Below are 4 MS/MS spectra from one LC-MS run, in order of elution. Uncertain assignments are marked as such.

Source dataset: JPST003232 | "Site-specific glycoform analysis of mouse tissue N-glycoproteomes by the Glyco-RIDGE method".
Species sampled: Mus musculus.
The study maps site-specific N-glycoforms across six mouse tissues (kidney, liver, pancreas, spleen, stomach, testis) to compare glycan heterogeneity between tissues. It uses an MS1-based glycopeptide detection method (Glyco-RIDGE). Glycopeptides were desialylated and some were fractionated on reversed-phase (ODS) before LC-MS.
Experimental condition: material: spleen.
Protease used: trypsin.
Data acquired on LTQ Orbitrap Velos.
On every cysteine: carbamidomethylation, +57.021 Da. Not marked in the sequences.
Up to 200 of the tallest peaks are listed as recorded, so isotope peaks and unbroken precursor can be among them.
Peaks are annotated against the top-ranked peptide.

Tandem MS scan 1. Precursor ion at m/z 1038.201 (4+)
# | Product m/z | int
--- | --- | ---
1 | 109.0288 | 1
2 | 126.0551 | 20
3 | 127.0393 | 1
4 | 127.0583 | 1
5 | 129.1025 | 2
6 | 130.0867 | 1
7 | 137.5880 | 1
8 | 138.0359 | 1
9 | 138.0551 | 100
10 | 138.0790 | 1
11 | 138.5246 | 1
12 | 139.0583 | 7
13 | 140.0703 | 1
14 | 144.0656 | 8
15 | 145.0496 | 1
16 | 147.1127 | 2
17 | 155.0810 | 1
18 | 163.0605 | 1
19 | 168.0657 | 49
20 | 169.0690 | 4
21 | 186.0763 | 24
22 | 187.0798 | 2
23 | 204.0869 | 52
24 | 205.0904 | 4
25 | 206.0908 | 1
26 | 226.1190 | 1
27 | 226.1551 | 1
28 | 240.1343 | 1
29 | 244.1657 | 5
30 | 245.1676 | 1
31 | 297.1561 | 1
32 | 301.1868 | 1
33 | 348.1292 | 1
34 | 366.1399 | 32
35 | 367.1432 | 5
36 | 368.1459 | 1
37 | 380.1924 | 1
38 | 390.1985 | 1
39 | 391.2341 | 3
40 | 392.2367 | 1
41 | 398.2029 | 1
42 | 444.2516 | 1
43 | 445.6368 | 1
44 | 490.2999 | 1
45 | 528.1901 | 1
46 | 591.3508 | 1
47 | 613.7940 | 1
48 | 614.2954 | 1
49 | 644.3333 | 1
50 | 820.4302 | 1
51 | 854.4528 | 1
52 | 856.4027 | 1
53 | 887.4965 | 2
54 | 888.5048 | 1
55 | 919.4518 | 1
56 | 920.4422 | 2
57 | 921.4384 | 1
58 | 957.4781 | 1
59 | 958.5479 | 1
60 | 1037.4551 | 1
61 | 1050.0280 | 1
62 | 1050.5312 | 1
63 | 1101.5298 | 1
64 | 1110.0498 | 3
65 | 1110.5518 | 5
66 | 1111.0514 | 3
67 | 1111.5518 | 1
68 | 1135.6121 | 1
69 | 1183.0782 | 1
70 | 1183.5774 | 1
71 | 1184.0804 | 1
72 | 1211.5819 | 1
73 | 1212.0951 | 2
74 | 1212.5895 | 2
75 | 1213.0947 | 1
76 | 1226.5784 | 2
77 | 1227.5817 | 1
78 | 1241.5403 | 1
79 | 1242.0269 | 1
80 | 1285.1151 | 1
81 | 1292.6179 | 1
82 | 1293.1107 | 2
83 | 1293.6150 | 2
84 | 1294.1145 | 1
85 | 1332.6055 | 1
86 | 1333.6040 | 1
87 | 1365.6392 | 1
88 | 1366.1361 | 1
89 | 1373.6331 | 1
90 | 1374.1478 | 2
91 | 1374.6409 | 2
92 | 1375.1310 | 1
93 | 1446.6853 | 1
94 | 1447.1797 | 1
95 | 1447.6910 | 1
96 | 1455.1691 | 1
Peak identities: 129.10 = y1-H2O; 138.06 = HexNAc fragment; 139.06 = HexNAc fragment isotope; 144.07 = HexNAc fragment; 147.11 = y1; 168.07 = HexNAc-2H2O; 169.07 = HexNAc-2H2O isotope; 186.08 = HexNAc-H2O; 187.08 = HexNAc-H2O isotope; 204.09 = HexNAc; 205.09 = HexNAc isotope; 226.12 = internal-PQ; 226.16 = y2-H2O; 244.17 = y2; 245.17 = y2 isotope; 297.16 = internal-APQ; 366.14 = HexHexNAc; 367.14 = HexHexNAc isotope; 368.15 = HexHexNAc 2nd isotope; 391.23 = y3; 392.24 = y3 isotope; 398.20 = internal-PQAT; 887.50 = y8; 888.50 = y8 isotope; 1110.05 = Y1++; 1110.55 = Y1++ isotope; 1111.05 = Y1++ 2nd isotope; 1111.55 = Y1++ 3rd isotope; 1211.58 = Y2++; 1226.58 = b12; 1227.58 = b12 isotope; 1292.62 = Y3++; 1293.11 = Y3++ isotope; 1293.62 = Y3++ 2nd isotope; 1294.11 = Y3++ 3rd isotope; 1373.63 = Y4++
Top candidate: RSNSTPATNEAPQATVFPK plus an N-glycan near 2134 Da; its composition is open 90%

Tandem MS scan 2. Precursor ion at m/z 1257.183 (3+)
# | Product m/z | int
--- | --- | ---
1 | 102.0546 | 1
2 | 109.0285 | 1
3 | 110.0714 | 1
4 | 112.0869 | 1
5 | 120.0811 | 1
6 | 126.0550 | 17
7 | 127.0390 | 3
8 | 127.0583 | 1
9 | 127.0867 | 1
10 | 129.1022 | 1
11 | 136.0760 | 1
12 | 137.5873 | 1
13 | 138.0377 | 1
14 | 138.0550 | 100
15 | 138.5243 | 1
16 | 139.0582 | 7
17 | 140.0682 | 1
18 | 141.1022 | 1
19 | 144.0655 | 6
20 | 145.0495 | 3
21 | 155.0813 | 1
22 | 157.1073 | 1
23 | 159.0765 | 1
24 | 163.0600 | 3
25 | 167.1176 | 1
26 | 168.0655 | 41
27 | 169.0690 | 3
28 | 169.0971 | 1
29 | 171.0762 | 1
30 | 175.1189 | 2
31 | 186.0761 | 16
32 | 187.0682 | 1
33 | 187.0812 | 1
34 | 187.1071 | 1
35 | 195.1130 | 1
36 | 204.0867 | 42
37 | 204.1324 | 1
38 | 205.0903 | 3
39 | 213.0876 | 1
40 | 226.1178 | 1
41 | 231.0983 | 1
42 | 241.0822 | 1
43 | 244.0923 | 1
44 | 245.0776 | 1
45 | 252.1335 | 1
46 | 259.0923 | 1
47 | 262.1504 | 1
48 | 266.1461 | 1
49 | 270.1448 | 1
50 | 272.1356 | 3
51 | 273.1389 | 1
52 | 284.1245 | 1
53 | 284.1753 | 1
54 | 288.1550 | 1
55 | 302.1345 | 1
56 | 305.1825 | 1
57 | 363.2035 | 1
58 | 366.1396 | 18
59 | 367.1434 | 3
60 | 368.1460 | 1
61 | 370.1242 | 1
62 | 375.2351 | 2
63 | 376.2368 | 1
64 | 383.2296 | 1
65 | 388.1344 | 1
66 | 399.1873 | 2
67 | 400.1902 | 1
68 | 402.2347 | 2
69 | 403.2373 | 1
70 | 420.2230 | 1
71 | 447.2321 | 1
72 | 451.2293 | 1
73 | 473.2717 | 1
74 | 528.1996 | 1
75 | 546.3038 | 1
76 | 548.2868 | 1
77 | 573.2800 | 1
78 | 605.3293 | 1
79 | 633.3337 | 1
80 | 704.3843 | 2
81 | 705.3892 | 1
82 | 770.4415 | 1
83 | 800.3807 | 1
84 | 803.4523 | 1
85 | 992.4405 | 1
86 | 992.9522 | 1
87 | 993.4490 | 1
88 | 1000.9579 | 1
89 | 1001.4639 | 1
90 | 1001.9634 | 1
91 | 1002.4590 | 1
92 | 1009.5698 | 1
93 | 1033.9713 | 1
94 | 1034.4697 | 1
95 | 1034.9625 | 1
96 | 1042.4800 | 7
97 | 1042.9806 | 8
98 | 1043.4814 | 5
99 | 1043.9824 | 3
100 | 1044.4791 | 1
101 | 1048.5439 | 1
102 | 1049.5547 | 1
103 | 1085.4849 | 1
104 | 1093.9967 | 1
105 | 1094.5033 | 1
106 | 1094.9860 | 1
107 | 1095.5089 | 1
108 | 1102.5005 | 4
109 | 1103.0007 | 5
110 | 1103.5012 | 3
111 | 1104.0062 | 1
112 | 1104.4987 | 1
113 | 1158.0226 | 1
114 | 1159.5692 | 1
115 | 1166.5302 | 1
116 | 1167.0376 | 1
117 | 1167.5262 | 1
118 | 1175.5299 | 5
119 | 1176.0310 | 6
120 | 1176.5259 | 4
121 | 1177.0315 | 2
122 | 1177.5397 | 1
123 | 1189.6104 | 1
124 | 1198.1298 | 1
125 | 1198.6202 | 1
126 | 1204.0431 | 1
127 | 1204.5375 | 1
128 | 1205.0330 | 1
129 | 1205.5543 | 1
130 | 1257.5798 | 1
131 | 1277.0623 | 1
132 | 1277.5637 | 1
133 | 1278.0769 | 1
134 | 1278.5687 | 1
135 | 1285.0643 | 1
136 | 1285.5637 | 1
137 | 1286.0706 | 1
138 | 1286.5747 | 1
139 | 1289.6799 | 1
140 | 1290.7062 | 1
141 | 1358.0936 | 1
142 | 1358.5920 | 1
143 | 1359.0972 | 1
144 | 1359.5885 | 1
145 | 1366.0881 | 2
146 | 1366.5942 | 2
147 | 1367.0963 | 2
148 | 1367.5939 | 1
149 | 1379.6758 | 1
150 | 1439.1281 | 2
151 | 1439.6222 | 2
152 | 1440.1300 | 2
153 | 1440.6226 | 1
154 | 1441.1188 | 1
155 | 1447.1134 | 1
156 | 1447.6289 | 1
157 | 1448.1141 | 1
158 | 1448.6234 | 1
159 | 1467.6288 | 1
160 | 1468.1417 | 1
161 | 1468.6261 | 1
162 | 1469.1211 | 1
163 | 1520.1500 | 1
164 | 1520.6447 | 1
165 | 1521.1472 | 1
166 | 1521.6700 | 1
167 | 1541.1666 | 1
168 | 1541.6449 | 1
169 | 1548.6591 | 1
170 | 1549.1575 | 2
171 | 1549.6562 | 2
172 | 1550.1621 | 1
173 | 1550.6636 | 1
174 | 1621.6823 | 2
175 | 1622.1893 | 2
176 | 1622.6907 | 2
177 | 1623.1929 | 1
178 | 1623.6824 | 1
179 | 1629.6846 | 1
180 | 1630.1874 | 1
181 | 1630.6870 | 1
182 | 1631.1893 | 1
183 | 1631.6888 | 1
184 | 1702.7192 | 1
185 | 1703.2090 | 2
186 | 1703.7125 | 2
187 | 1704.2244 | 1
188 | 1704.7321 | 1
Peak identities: 102.05 = imm. E; 112.09 = imm. R-NH3; 138.06 = HexNAc fragment; 139.06 = HexNAc fragment isotope; 144.07 = HexNAc fragment; 157.11 = y1-H2O; 168.07 = HexNAc-2H2O; 169.07 = HexNAc-2H2O isotope; 175.12 = y1; 186.08 = HexNAc-H2O; 187.08 = HexNAc-H2O isotope; 204.09 = HexNAc; 205.09 = HexNAc isotope; 213.09 = internal-TE-H2O; 231.10 = internal-TE; 272.14 = b2; 273.14 = b2 isotope; 366.14 = HexHexNAc; 367.14 = HexHexNAc isotope; 368.15 = HexHexNAc 2nd isotope; 375.24 = y3; 376.24 = y3 isotope; 1000.96 = Y0++; 1001.46 = Y0++ isotope; 1001.96 = Y0++ 2nd isotope; 1002.46 = Y0++ 3rd isotope; 1102.50 = Y1++; 1103.00 = Y1++ isotope; 1103.50 = Y1++ 2nd isotope; 1104.01 = Y1++ 3rd isotope; 1175.53 = Y1+Fuc++; 1176.03 = Y1+Fuc++ isotope; 1176.53 = Y1+Fuc++ 2nd isotope; 1177.03 = Y1+Fuc++ 3rd isotope; 1204.04 = Y2++; 1204.54 = Y2++ isotope; 1205.03 = Y2++ 2nd isotope; 1277.06 = Y2+Fuc++; 1277.56 = Y2+Fuc++ isotope; 1366.09 = Y4++; 1366.59 = Y4++ isotope; 1367.10 = Y4++ 2nd isotope; 1367.59 = Y4++ 3rd isotope
Top candidate: RDAMVGN[Glycan:HexNAc4Hex5Fuc1]YTCEVTELSR 90%
Share of listed intensity explained: 65%; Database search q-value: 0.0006

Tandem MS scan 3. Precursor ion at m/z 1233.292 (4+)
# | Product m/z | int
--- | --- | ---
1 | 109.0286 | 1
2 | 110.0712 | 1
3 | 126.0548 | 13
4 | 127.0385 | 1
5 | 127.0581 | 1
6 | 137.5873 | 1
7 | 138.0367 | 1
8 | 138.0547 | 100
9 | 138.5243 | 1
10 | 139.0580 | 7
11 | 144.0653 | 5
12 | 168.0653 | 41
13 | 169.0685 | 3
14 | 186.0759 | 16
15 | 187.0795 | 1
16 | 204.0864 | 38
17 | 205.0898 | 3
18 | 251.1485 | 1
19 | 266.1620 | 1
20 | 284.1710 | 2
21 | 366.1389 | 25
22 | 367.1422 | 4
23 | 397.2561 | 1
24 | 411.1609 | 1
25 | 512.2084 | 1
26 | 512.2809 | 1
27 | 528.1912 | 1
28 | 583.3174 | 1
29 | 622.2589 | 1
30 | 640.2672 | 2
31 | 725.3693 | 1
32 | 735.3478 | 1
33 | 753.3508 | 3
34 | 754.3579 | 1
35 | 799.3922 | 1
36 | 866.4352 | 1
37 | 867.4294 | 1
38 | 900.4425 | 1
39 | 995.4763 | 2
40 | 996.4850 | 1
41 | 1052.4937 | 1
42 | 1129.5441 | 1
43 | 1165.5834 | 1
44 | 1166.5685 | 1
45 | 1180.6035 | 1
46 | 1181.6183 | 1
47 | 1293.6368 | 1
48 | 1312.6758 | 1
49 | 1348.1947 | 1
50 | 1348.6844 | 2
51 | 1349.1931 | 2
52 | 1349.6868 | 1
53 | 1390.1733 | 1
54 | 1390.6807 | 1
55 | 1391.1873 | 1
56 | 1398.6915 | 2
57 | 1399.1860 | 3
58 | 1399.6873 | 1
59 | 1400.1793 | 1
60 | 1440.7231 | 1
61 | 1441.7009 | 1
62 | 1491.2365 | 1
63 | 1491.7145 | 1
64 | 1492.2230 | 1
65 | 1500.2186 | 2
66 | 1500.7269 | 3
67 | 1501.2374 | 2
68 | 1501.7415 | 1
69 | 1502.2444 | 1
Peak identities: 110.07 = imm. H; 138.05 = HexNAc fragment; 139.06 = HexNAc fragment isotope; 144.07 = HexNAc fragment; 168.07 = HexNAc-2H2O; 169.07 = HexNAc-2H2O isotope; 186.08 = HexNAc-H2O; 187.08 = HexNAc-H2O isotope; 204.09 = HexNAc; 205.09 = HexNAc isotope; 251.15 = internal-IH; 266.16 = y2-H2O; 284.17 = y2; 366.14 = HexHexNAc; 367.14 = HexHexNAc isotope; 397.26 = y3; 512.21 = b5; 640.27 = b6; 753.35 = b7; 754.36 = b7 isotope; 866.44 = b8; 900.44 = y8; 995.48 = b9; 996.49 = b9 isotope; 1398.69 = Y0++; 1399.19 = Y0++ isotope; 1399.69 = Y0++ 2nd isotope; 1400.18 = Y0++ 3rd isotope; 1500.22 = Y1++; 1500.73 = Y1++ isotope; 1501.24 = Y1++ 2nd isotope; 1501.74 = Y1++ 3rd isotope
Top candidate: GDTHTQILEGLQFNLTQTSEADIHK carrying about 2134 Da of N-glycan of unsettled composition 90%

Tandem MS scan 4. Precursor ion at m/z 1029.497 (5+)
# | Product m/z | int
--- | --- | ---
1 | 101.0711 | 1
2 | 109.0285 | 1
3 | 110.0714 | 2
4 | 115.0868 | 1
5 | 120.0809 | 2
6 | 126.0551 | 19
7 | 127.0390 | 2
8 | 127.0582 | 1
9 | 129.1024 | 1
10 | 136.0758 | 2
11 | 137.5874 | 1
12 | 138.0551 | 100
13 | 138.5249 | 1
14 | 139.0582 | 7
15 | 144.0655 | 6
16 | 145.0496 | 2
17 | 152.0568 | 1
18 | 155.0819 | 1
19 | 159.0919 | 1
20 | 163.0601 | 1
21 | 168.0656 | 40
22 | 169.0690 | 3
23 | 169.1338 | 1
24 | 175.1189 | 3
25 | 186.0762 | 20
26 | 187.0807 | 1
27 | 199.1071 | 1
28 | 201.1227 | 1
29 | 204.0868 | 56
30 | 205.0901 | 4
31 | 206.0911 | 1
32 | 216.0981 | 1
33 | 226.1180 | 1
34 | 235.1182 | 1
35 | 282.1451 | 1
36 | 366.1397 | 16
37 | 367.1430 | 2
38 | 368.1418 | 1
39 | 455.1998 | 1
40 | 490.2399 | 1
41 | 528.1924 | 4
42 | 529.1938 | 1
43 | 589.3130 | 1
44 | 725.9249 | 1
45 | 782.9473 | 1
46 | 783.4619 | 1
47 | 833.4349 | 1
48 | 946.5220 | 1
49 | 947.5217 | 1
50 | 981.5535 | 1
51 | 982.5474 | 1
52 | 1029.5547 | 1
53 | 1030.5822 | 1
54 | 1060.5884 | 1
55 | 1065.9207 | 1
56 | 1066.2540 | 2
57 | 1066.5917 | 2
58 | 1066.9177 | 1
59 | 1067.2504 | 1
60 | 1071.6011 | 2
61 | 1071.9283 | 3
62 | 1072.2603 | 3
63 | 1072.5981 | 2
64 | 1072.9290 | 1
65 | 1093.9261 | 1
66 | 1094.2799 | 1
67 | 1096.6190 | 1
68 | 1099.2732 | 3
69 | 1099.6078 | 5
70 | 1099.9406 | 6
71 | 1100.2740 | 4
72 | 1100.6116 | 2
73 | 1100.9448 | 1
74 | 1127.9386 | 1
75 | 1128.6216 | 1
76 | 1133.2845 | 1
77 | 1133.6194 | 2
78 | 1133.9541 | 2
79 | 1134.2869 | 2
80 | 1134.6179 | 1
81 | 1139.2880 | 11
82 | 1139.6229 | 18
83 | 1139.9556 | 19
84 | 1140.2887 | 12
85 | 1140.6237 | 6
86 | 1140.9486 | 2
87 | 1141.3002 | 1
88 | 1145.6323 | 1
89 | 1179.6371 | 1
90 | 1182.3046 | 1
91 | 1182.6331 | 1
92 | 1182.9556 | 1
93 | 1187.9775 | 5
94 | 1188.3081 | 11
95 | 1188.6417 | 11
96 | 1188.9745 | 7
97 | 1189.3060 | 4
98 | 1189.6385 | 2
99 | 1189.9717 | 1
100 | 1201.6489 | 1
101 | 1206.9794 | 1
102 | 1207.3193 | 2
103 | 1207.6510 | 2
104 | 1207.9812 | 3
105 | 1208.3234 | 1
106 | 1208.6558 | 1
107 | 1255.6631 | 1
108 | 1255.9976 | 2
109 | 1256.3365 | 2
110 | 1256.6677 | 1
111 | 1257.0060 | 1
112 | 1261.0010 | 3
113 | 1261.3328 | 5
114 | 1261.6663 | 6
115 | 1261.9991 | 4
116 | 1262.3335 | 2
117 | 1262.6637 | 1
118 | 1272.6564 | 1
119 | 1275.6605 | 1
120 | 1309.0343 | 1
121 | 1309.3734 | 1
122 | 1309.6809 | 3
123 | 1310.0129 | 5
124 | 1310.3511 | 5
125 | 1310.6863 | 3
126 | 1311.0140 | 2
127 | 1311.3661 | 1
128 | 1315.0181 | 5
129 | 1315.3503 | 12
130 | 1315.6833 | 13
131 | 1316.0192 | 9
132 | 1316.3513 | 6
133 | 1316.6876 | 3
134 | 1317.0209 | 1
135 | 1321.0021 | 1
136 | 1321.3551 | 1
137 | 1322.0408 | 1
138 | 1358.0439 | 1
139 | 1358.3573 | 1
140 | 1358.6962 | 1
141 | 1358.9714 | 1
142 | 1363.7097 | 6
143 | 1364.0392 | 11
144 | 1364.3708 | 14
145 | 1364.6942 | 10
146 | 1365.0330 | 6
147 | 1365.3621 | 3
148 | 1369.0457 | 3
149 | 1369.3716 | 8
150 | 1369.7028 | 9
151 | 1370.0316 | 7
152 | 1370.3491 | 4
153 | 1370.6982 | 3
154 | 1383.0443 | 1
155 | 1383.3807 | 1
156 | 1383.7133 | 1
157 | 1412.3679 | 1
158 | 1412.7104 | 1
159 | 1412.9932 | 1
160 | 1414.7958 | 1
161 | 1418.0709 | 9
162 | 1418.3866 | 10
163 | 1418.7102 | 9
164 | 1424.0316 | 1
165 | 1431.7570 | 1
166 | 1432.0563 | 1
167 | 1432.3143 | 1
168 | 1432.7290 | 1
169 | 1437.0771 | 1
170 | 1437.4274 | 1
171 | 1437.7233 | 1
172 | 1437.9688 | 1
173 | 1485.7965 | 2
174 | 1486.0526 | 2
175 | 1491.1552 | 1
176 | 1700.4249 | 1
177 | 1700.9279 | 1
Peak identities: nothing assigned
Top candidate: unassigned